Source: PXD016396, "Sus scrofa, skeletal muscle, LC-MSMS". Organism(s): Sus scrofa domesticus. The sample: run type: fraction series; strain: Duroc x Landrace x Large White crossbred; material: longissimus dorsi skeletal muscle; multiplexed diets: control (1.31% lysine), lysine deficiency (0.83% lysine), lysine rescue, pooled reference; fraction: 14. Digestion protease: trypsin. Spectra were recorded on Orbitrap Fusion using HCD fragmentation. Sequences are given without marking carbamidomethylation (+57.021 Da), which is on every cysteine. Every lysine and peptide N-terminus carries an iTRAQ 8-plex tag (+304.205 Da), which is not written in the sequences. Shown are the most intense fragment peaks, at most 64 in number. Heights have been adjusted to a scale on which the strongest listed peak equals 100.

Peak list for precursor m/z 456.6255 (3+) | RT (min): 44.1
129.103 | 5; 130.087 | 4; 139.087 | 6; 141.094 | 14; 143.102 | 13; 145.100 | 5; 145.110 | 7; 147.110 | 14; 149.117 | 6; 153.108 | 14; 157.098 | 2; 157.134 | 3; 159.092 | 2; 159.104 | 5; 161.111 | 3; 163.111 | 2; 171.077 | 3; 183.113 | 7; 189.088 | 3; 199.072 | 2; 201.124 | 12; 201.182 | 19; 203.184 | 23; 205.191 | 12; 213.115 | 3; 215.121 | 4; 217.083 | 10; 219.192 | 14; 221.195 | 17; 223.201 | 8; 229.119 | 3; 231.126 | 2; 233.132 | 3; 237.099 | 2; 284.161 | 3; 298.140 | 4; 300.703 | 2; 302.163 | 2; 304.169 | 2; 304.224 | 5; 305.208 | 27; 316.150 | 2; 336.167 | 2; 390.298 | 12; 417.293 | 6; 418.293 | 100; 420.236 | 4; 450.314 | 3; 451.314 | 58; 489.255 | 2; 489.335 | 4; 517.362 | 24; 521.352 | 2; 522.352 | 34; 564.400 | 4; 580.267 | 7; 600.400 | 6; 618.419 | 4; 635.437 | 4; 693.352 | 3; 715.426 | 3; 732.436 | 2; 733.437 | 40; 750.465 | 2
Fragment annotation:
m/z 451.314: y1 +K
m/z 522.352: y2 +A
m/z 635.437: y3 +L
m/z 750.465: y4 +D
m/z 418.293: b1 +I
m/z 517.362: b2 +V
m/z 618.419: b3 +T
m/z 733.437: b4 +D
m/z 600.400: b3-H2O
m/z 715.426: b4-H2O
m/z 390.298: a1
m/z 183.113: internal VT-H2O
m/z 189.088: internal TD-CO
m/z 199.072: internal TD-H2O
m/z 201.124: internal VT
m/z 217.083: internal TD
m/z 229.119: internal DL
m/z 298.140: internal VTD-H2O
m/z 316.150: internal VTD
Leading candidate: IVTDLAK - confident
Calculated monoisotopic mass: 1366.8645 Da | Error: -7.2 ppm | Bonds covered: 6 of 6 | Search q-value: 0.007